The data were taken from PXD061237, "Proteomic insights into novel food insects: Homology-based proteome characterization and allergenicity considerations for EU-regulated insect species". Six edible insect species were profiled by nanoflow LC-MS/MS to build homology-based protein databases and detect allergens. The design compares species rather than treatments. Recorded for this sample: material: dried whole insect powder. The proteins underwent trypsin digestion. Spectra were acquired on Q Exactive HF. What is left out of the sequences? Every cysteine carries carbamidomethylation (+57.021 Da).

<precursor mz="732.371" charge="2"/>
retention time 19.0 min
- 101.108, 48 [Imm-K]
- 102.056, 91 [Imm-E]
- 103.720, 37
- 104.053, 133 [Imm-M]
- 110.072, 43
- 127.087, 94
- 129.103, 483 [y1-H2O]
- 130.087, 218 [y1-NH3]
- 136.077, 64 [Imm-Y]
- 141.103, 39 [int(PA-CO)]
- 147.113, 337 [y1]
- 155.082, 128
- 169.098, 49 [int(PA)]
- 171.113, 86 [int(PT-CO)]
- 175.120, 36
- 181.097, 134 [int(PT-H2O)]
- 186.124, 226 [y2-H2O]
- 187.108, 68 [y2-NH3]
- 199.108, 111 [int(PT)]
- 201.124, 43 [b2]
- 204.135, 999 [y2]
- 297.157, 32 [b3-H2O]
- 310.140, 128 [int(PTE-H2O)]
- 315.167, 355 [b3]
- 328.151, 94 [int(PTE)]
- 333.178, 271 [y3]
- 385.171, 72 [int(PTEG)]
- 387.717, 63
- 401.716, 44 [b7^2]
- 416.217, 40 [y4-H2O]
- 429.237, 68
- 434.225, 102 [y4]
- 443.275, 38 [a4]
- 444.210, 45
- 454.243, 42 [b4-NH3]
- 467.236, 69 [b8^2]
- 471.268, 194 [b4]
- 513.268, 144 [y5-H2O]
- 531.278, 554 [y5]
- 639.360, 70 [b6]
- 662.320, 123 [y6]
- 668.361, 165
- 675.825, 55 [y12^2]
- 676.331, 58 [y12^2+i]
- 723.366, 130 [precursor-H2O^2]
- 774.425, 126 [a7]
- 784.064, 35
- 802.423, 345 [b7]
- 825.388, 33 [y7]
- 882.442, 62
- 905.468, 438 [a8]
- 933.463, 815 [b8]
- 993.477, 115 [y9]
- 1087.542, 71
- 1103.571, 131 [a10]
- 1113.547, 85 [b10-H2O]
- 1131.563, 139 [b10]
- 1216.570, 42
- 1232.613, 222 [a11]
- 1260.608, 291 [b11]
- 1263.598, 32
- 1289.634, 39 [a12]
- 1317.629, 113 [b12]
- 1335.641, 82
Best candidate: LSNRPAYMPTEGK
Assignment confidence: high
Lower-ranked matches: none found
Modifications: none | Calculated monoisotopic mass: 1462.7238 Da | Intensity explained: 90% | Bonds covered: 11 of 12 | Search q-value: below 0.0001 | Measured neutral mass: 1462.727 Da